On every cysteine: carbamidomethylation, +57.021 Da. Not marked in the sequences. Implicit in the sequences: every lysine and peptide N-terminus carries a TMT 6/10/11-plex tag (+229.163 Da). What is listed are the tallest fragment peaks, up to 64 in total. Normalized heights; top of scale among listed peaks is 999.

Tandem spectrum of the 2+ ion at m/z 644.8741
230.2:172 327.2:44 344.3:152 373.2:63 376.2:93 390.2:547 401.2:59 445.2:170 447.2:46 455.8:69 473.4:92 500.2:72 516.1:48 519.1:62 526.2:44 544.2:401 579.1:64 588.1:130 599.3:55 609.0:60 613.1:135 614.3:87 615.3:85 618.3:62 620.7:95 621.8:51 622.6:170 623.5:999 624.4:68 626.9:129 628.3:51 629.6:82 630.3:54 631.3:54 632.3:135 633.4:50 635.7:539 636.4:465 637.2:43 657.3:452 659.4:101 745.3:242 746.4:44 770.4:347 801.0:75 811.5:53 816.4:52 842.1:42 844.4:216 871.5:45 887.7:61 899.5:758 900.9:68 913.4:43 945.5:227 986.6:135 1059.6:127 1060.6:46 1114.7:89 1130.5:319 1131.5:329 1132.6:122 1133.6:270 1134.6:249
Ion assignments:
- 344.3: b1
- 390.2: y3
- 445.2: b2
- 473.4: y8^2+
- 519.1: y4
- 526.2: b3-H2O
- 544.2: b3
- 632.3: y5
- 633.4: y5 isotope
- 635.7: precursor-H2O^2+
- 657.3: b4
- 745.3: y6
- 746.4: y6 isotope
- 770.4: b5
- 844.4: y7
- 871.5: a6
- 899.5: b6
- 945.5: y8
- 986.6: b7
- 1114.7: b8
Sequences that fit:
1. NTVLLESQR - almost certain, 99%
Elemental formula: C52[13C]4H98N15[15N]O18
Backbone bonds with an ion: 8 of 8
Taxon: Paratrimastix pyriformis
Measured neutral mass: 1287.734 Da

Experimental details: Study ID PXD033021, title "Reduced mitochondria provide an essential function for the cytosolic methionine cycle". The specimen is from Paratrimastix pyriformis. Conditions of this sample: material: cells; tmt channels: differential centrifugation subcellular fractions (LOPIT). The enzyme used for digestion was trypsin. Tandem mass spectra were obtained on Orbitrap Fusion by means of CID fragmentation. Fragment tolerance: 0.5 m/z.